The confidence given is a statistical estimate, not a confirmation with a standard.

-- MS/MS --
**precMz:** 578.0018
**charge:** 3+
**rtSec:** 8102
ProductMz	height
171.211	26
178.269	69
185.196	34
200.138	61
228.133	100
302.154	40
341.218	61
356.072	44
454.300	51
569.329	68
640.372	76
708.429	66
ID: (cam)-AVLIDAIEAALITAYK
P(correct): 40%
Neutral mass: 1730.984 Da
Peak assignments: 228.13: b2, 640.37: b6, 569.33: b5, 708.43: y6, 341.22: b3, 200.14: a2, 454.30: b4

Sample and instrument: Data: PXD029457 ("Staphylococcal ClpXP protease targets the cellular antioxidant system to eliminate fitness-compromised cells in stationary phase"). Derived from Staphylococcus aureus. The proteins were cleaved with trypsin. Which instrument? Orbitrap Fusion Lumos.